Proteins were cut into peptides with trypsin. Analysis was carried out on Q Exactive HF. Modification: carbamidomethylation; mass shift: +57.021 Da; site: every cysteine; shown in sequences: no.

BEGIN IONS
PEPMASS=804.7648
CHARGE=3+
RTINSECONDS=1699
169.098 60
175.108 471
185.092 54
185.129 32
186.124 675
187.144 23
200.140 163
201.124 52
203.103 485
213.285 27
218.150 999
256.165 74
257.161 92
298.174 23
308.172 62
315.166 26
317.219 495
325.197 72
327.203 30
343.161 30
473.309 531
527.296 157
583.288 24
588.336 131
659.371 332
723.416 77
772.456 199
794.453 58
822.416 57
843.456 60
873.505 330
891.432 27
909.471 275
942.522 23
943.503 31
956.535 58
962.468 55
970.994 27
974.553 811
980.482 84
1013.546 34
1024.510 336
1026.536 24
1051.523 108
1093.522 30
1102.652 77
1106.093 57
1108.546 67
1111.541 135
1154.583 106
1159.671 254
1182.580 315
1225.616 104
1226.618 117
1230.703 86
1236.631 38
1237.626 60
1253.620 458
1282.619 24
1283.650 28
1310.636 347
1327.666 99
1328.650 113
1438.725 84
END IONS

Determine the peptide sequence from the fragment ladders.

The neutral mass calculated from the precursor m/z 804.7648 and charge 3+ is 2411.273 Da.

We read the y series from the C-terminus, starting from water plus a proton (19.018):
y2 218.150: +199.132 = perhaps A + K (order unknown)
y3 317.219: +99.069 = V
y(n) 473.309: +156.090 = perhaps R, or G + V (order unknown)
y(n) 588.336: +115.027 = D
y(n) 659.371: +71.035 = A
y(n) 772.456: +113.085 = L/I
y(n) 873.505: +101.049 = T
y(n) 974.553: +101.048 = T
y(n) 1102.652: +128.099 = K
y(n) 1159.671: +57.019 = G
y(n) 1230.703: +71.032 = A
Last y ion to whole peptide (MH+): 1181.58 = a gap that this step does not resolve

Series: b; read from: N-terminus; start: a proton (1.007):
b2 203.103: +202.096 = perhaps A + M, or T + T (order unknown)
b(n) 527.296: +324.193 = a gap that this step does not resolve
b(n) 723.416: +196.120 = perhaps P + V (order unknown)
b(n) 794.453: +71.037 = A
b(n) 1024.510: +230.057 = a gap consistent with D + D
b(n) 1111.541: +87.031 = S
b(n) 1182.580: +71.039 = A
b(n) 1253.620: +71.040 = A
b(n) 1310.636: +57.016 = G
b(n) 1438.725: +128.089 = K

Result: [202.096 Da][324.193 Da][196.120 Da]A[230.057 Da]SAAGKTTLAD[156.090 Da]V[199.132 Da], incomplete where a mass is shown. Each L may be isoleucine.

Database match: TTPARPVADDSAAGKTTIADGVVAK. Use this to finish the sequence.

The gap of 202.096 is TT, calculated 202.095.
The gap of 324.193 is PAR, calculated 324.191.
The gap of 196.120 is PV, calculated 196.121.
The gap of 230.057 is DD, calculated 230.054.
The gap of 156.090 is GV, calculated 156.090.
The gap of 199.132 is AK, calculated 199.132.
Total: 2411.266 Da calculated, 2411.273 Da from the precursor.

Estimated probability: 99%
Peak annotations: 218.150: y2 +AK; 317.219: y3 +V; 473.309: y5 +GV; 588.336: y6 +D; 659.371: y7 +A; 772.456: y8 +I; 873.505: y9 +T; 974.553: y10 +T; 1102.652: y11 +K; 1159.671: y12 +G; 1230.703: y13 +A; 943.503: y20++; 203.103: b2 +TT; 527.296: b5 +PAR; 723.416: b7 +PV; 794.453: b8 +A; 1024.510: b10 +DD; 1111.541: b11 +S; 1182.580: b12 +A; 1253.620: b13 +A; 1310.636: b14 +G; 1438.725: b15 +K; 200.140: y2-H2O; 201.124: y2-NH3; 956.535: y10-H2O; 185.092: b2-H2O; 1093.522: b11-H2O; 175.108: a2; 1154.583: a12; 1225.616: a13; 169.098: int. PA; 185.129: int. IA; 186.124: int. GK; 256.165: int. GVV; 257.161: int. AGK; 325.197: int. PAR; 327.203: int. GVVA; 343.161: int. ADGV; 1226.618: a13 isotope